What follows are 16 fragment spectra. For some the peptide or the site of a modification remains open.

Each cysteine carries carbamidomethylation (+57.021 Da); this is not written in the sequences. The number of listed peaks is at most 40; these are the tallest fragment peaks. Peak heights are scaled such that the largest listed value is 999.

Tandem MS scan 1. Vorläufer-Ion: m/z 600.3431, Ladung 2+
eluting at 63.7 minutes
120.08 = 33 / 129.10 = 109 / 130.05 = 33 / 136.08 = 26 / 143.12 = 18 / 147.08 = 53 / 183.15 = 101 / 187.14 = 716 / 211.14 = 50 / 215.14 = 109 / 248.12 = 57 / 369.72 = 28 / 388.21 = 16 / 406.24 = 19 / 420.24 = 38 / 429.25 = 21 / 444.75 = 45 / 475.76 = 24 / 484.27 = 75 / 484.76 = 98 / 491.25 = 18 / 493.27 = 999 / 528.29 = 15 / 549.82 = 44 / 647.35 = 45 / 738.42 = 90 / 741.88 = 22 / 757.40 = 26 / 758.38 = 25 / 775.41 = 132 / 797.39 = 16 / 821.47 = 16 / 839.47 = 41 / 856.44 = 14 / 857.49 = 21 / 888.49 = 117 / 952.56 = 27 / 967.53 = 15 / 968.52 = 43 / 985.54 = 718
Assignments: 130.05 y1-NH3, 147.08 y1, 183.15 internal LP-CO, 187.14 a2, 211.14 internal LP, 215.14 b2, 248.12 y2, 388.21 y6^2, 444.75 y7^2, 484.27 y8-H2O^2, 484.76 y8-NH3^2, 491.25 y4, 493.27 y8^2, 528.29 internal QRKD, 549.82 y9^2, 647.35 y5, 738.42 internal PLQRKD, 757.40 y6-H2O, 758.38 y6-NH3, 775.41 y6, 888.49 y7, 952.56 b8, 967.53 y8-H2O, 968.52 y8-NH3, 985.54 y8
Assignment: TLPLQRKDTQ
Certainty: very strong
Elemental formula: C51H90N16O17
Calculated mass: 1198.6670 Da

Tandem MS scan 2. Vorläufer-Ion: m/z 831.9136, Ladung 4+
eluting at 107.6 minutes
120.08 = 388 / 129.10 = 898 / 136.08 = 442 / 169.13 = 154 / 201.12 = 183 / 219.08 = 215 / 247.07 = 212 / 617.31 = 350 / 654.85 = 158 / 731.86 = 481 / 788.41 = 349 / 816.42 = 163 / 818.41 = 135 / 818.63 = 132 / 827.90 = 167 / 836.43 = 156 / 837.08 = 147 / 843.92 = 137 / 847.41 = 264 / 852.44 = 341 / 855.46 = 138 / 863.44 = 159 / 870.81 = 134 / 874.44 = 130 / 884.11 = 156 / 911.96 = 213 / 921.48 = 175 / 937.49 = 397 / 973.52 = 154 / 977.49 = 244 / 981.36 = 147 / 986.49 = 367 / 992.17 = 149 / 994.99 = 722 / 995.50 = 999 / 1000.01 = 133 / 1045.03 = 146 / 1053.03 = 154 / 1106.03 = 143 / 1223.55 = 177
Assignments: 120.08 Imm-F, 136.08 Imm-Y, 219.08 a2, 247.07 b2, 617.31 y12^2, 731.86 y14^2, 788.41 y15^2, 836.43 y8, 843.92 y16-NH3^2, 847.41 b7, 852.44 y16^2, 937.49 y18^2, 986.49 y19-NH3^2, 994.99 y19^2, 995.50 y19^2 M+1
Assignment: DMLKMLDFNNIN(deam)GLQLTQPATQGGYGGRRN selected as M+1
Certainty: moderate
Also possible: DMLKMLDFNN(deam)INGLQLTQPATQGGYGGRRN selected as M+1 (very weak); DMLKMLDFN(deam)NINGLQLTQPATQGGYGGRRN selected as M+1 (very weak)

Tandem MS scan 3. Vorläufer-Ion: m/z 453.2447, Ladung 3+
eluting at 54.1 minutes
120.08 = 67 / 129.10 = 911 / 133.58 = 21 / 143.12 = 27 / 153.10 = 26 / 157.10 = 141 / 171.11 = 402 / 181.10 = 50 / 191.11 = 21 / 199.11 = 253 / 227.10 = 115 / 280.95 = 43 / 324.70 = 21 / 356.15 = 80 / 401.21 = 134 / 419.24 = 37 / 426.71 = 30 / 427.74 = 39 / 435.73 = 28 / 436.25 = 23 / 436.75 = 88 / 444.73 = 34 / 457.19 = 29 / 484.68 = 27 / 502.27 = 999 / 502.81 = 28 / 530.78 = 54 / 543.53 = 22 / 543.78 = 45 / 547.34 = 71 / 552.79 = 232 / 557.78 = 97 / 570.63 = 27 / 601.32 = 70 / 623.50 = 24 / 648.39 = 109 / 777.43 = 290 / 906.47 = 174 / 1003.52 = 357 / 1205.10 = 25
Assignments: 129.10 a2, 157.10 b2, 171.11 internal PT-CO, 181.10 internal PT-H2O, 199.11 internal PT, 227.10 internal PE, 324.70 y5^2, 356.15 internal PEE, 401.21 y10^3, 419.24 y3, 444.73 y7-H2O^2, 457.19 internal TPEE, 502.27 y8^2, 543.78 y9-H2O^2, 547.34 y4, 552.79 y9^2, 601.32 y10^2, 648.39 y5, 777.43 y6, 906.47 y7, 1003.52 y8
Assignment: GVPTPEETKRLM
Certainty: very strong
Elemental formula: C58H100N16O19S
Calculated mass: 1356.7071 Da

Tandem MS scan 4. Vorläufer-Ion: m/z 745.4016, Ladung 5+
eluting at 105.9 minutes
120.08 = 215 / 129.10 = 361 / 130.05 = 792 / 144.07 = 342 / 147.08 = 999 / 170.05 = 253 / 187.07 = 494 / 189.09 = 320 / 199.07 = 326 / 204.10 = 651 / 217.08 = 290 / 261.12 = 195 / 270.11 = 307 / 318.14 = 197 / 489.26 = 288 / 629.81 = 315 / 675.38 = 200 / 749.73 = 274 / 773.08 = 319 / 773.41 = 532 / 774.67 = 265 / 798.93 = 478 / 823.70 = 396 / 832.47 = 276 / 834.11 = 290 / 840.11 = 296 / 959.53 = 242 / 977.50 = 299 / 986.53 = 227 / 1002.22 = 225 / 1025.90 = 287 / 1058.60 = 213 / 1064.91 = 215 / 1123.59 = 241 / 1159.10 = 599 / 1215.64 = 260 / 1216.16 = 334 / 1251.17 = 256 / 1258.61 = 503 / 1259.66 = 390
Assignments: 130.05 y1-NH3, 147.08 y1, 187.07 y2-NH3, 189.09 a2, 199.07 b2-H2O, 204.10 y2, 217.08 b2, 261.12 y3, 270.11 b3-H2O, 318.14 y4, 489.26 y10-NH3^2, 675.38 internal PILDHV, 773.08 b21^3, 773.41 b21^3 M+1, 977.50 y10-NH3, 1123.59 b20^2, 1159.10 b21^2, 1215.64 b22^2
Assignment: DTASLELLKEYKTERPVNSAALSPILDHVVLGGGQ selected as M+2
Certainty: weak

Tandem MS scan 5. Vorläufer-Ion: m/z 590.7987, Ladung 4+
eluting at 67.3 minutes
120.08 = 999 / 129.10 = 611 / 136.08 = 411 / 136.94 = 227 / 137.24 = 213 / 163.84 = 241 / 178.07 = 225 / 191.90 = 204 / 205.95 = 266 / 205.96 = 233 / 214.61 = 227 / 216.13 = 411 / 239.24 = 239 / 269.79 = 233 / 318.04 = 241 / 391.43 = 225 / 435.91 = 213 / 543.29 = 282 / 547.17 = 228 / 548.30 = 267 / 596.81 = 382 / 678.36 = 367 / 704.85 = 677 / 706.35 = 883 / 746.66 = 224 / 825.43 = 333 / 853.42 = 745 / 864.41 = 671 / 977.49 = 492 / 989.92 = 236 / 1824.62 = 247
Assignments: 120.08 Imm-F, 129.10 y1-H2O, 136.08 Imm-Y, 216.13 internal SK, 543.29 b5, 548.30 y5, 596.81 y11^2, 678.36 a6, 704.85 y13^2, 706.35 b6, 825.43 a7, 853.42 b7, 864.41 y8, 977.49 y9
Assignment: DLRGTYFVSESKISNDSNSLK
Certainty: strong
Elemental formula: C101H162N28O37
Calculated mass: 2359.1656 Da

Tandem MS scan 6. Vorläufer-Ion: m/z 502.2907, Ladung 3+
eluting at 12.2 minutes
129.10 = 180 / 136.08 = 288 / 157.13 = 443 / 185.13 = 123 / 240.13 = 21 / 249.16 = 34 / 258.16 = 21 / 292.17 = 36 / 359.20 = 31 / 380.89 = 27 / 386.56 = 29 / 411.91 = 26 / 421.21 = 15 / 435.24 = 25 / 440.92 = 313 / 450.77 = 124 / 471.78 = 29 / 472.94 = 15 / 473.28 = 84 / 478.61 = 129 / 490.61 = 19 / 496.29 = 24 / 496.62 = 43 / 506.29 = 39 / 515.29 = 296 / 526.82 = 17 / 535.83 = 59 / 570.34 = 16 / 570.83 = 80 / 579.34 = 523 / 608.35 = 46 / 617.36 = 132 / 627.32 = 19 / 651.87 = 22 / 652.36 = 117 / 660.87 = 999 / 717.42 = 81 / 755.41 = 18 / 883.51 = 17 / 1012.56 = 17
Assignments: 136.08 Imm-Y, 157.13 a2, 185.13 b2, 258.16 y4^2, 292.17 internal YK, 359.20 y3, 386.56 y9^3, 421.21 internal YKE, 440.92 y10^3, 450.77 y7^2, 478.61 y11^3, 496.29 precursor-H2O^3, 496.62 precursor-NH3^3, 506.29 y8-H2O^2, 515.29 y8^2, 570.34 y9-H2O^2, 570.83 y9-NH3^2, 579.34 y9^2, 627.32 y5-NH3, 651.87 y10-H2O^2, 652.36 y10-NH3^2, 660.87 y10^2, 717.42 y11^2, 755.41 y6-NH3, 883.51 y7-NH3, 1012.56 y8-NH3
Assignment: ALYKEKKERPRS
Certainty: very strong
Elemental formula: C66H113N21O19
Calculated mass: 1503.8522 Da

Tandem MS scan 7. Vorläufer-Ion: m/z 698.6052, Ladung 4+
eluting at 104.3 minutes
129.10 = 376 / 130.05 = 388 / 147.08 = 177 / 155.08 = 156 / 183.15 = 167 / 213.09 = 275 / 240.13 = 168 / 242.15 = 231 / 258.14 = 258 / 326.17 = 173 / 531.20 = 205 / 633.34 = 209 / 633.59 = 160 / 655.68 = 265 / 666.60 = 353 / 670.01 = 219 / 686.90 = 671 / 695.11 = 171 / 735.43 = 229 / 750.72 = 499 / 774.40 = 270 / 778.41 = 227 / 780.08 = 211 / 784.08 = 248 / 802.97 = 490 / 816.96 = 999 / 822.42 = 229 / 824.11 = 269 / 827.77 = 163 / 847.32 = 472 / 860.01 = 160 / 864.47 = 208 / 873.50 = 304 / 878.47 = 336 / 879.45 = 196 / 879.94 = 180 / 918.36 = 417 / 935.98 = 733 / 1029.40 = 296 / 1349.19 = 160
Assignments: 130.05 y1-NH3, 147.08 y1, 240.13 b3-H2O, 258.14 b3, 531.20 y4, 686.90 b13^2, 735.43 b14^2, 816.96 b15^2, 847.32 y7, 873.50 b16^2, 918.36 y8, 1029.40 y9-NH3
Assignment: GSIVDKGSVLRFLPYLQAGMQHSCQ
Certainty: strong
Elemental formula: C122H195N35O36S2
Calculated mass: 2790.3945 Da

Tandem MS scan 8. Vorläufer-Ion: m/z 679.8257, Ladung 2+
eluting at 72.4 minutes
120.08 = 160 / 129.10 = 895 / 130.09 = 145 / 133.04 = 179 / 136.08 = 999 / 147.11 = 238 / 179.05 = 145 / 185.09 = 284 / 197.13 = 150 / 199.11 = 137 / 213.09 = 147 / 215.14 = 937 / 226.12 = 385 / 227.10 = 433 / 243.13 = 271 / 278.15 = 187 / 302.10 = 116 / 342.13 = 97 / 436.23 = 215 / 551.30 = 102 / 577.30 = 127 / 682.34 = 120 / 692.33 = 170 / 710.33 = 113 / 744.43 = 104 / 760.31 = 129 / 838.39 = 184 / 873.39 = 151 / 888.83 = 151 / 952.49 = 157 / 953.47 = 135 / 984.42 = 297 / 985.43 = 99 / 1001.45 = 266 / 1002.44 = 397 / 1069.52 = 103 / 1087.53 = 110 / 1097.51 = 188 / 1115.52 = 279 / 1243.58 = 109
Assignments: 133.04 Imm-C(cam), 136.08 Imm-Y, 215.14 a2, 226.12 y2-H2O, 227.10 y2-NH3, 243.13 b2, 436.23 internal HGIQ, 551.30 y5, 984.42 b8-H2O, 1002.44 b8, 1087.53 a9, 1097.51 b9-H2O, 1115.52 b9, 1243.58 b10
Assignment: ELYCLEHGIQP
Certainty: very strong
Elemental formula: C60H91N15O19S
Calculated mass: 1357.6336 Da

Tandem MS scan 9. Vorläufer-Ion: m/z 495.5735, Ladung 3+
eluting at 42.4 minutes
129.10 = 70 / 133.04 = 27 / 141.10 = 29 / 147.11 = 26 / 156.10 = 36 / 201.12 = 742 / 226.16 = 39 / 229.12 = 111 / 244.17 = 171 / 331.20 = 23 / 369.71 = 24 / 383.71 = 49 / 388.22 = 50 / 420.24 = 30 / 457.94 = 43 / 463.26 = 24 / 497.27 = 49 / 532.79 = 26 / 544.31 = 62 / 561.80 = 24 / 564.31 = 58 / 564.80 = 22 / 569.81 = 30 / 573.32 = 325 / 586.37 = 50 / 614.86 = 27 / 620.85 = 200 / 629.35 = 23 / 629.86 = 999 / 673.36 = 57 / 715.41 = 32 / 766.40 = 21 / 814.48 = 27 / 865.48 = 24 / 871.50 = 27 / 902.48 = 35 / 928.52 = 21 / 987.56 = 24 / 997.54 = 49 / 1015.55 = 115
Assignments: 133.04 Imm-C(cam), 383.71 b6^2, 497.27 b8^2, 532.79 b9^2, 629.35 b5, 766.40 b6, 865.48 b7
Assignment: MREIVHVQAGQCG
Certainty: strong
Elemental formula: C60H101N21O19S2
Calculated mass: 1483.7024 Da

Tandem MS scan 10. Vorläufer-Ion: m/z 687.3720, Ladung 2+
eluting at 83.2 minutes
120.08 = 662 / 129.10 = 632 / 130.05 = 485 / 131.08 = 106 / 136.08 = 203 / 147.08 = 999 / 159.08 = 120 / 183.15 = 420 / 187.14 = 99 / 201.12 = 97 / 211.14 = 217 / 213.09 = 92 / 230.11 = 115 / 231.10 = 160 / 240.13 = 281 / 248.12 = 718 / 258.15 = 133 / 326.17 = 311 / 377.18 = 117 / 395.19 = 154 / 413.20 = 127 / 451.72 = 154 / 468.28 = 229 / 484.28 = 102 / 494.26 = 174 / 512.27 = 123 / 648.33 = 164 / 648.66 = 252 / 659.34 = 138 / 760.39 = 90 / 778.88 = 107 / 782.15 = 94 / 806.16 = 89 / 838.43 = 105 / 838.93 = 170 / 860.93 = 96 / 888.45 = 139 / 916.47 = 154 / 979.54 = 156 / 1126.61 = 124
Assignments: 120.08 Imm-F, 130.05 y1-NH3, 147.08 y1, 183.15 internal PI-CO, 211.14 internal PI, 230.11 y2-H2O, 231.10 y2-NH3, 240.13 b2-H2O, 248.12 y2, 258.15 b2, 326.17 internal PID, 377.18 y3-H2O, 395.19 y3, 413.20 internal PIDS, 468.28 b4, 494.26 y4, 512.27 internal PIDSV, 659.34 internal PIDSVF, 888.45 y8-H2O, 1126.61 b10
Assignment: EKPIPIDSVFTQ
Certainty: strong
Elemental formula: C63H100N14O20
Calculated mass: 1372.7238 Da

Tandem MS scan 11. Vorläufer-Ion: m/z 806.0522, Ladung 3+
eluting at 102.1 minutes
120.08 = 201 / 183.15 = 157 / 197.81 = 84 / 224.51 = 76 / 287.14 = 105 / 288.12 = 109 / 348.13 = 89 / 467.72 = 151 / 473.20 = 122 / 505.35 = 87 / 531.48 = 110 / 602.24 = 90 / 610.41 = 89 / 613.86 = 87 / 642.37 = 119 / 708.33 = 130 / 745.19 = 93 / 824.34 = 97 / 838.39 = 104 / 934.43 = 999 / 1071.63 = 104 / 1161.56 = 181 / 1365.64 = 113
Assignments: 120.08 Imm-F, 287.14 y2-NH3, 288.12 b3, 467.72 y7^2, 473.20 b5, 602.24 b6, 708.33 y5, 824.34 b9-NH3, 934.43 y7, 1161.56 y9, 1365.64 y11
Assignment: DATNAEPAAPIGFNLPEEFQER
Certainty: strong
Elemental formula: C106H158N28O37
Calculated mass: 2415.1343 Da

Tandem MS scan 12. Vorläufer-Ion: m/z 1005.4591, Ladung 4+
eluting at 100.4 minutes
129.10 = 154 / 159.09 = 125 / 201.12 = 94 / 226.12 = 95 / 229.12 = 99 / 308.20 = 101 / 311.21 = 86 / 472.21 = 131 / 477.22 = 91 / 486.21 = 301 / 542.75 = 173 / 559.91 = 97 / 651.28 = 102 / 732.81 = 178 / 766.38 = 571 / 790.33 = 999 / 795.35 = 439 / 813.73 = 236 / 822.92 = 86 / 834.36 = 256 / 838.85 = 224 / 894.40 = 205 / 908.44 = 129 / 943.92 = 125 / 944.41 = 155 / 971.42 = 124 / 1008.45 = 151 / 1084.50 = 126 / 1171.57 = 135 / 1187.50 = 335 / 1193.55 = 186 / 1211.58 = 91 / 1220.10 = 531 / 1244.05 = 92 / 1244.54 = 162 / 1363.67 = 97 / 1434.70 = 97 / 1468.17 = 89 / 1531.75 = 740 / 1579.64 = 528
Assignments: 159.09 Imm-W, 201.12 internal DI-CO, 226.12 internal PAG, 229.12 internal DI, 308.20 internal PPL, 477.22 y4, 486.21 b8^2, 542.75 b9^2, 651.28 b11^2, 732.81 b12^2, 766.38 y13^2, 790.33 b13^2, 813.73 y21^3, 822.92 y14^2, 834.36 b7, 838.85 b14^2, 894.40 y7, 943.92 b16^2, 971.42 b8, 1008.45 b17^2, 1084.50 b9, 1171.57 y20^2, 1187.50 b20^2, 1193.55 y9, 1211.58 y21-NH3^2, 1220.10 y21^2, 1244.05 b21^2, 1244.54 b21^2 M+1, 1363.67 y11, 1434.70 y12, 1531.75 y13, 1579.64 b13
Assignment: DRCPASFHLGCYDPPLEENDIPAGLWLCKECRAA selected as M+1
Certainty: strong
Elemental formula: C173H261N49O54S4
Calculated mass: 4016.8066 Da

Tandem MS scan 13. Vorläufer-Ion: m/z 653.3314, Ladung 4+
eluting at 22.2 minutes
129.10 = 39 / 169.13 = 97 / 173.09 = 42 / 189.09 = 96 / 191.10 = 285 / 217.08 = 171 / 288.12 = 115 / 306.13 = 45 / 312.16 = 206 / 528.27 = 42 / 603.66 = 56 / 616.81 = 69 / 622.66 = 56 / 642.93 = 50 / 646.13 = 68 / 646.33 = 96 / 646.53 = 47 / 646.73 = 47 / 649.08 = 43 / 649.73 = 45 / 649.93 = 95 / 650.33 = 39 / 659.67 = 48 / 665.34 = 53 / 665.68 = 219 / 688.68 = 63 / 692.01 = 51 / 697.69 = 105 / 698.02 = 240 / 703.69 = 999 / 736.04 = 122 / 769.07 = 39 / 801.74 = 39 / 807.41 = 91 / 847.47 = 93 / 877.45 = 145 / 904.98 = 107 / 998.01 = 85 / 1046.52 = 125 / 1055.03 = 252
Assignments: 173.09 y2-H2O, 189.09 internal DT-CO, 191.10 y2, 217.08 internal DT, 288.12 y3-H2O, 306.13 y3, 312.16 internal PVD, 603.66 b15^3, 622.66 b16^3, 649.08 precursor-NH3^4, 665.68 b17^3, 703.69 b18^3, 736.04 b19^3, 769.07 b20^3, 807.41 b21^3, 847.47 b14^2, 877.45 b7, 904.98 b15^2, 998.01 b17^2, 1046.52 b18-NH3^2, 1055.03 b18^2
Assignment: DKFRKSDKKTKTTEN(deam)GENPVDTA
Certainty: strong
Elemental formula: C109H180N32O42
Calculated mass: 2609.2933 Da

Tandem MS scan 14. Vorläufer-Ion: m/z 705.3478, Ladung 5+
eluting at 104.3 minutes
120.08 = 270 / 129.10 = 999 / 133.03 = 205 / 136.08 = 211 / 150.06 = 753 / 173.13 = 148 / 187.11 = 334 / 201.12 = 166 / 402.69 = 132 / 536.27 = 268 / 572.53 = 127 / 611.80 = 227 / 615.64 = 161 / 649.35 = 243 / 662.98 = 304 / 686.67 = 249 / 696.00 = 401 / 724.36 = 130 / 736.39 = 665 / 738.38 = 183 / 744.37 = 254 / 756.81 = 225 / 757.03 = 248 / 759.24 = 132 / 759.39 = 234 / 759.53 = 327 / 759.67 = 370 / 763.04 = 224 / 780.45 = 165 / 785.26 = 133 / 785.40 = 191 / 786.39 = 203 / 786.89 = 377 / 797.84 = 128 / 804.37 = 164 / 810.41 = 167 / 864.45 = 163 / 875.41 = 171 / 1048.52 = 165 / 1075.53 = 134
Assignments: 120.08 Imm-F, 150.06 y1, 187.11 a2, 536.27 y4, 611.80 b10^2, 649.35 y5, 662.98 b17^3, 696.00 b18^3, 736.39 y6, 864.45 y7
Assignment: DVKFFENRAN(deam)GQSKGFCVISLGSDQSIRMVM selected as M+1
Certainty: moderate
Also possible: DVKFFEN(deam)RANGQSKGFCVISLGSDQSIRMVM selected as M+1 (very weak)

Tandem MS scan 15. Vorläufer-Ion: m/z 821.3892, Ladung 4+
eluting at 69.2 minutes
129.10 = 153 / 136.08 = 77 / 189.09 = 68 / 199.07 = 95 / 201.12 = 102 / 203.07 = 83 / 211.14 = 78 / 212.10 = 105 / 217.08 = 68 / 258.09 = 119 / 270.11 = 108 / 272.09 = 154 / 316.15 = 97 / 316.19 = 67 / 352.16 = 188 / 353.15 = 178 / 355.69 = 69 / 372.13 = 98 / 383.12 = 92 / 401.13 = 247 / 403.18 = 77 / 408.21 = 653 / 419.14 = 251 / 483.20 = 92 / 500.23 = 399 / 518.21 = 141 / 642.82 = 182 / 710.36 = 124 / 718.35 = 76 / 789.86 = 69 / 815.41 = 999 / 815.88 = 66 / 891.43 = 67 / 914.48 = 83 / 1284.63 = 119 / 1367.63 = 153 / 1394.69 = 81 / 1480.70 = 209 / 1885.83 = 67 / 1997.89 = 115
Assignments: 136.08 Imm-Y, 189.09 internal SE-CO, 199.07 internal SE-H2O, 201.12 y2-H2O, 203.07 b2, 211.14 internal LP, 217.08 internal SE, 258.09 internal PC, 270.11 internal PN(deam)G, 272.09 b3-H2O, 316.15 internal SEV, 316.19 y3, 372.13 internal PCN, 401.13 b4-H2O, 403.18 internal CNK, 408.21 y7^2, 419.14 b4, 500.23 internal PCNK, 518.21 b5, 642.82 y12^2, 710.36 internal PCNKPL, 815.41 y7, 914.48 y8, 1284.63 y12
Assignment: DSSEVSSNTTNEGSRVYALPN(deam)GTVPCNKPLS selected as M+1
Certainty: strong
Elemental formula: C135H217N39O54S
Calculated mass: 3280.5154 Da

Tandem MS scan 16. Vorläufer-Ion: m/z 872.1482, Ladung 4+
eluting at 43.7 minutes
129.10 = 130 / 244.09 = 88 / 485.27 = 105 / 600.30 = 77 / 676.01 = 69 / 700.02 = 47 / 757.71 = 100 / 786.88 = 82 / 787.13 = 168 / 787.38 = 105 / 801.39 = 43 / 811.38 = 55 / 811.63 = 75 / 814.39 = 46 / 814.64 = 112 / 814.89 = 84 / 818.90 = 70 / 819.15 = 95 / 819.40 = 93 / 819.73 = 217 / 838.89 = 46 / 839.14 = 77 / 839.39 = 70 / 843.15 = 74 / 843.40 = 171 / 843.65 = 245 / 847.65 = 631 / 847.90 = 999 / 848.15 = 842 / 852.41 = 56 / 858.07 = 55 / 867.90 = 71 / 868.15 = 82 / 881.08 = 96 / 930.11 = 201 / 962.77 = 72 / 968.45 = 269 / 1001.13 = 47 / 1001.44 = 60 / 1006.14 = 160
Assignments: no assignments
Assignment: unidentified

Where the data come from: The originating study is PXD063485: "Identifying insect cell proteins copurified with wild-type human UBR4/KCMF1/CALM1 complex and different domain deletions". Species sampled: Trichoplusia ni. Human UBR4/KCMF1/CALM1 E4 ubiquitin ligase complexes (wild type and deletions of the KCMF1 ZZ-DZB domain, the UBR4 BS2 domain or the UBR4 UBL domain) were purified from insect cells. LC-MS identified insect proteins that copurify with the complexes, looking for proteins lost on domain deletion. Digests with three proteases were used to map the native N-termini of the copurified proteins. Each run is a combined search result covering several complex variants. Proteolysis: Asp-N. Instrument: Orbitrap Exploris 480; fragmentation: HCD.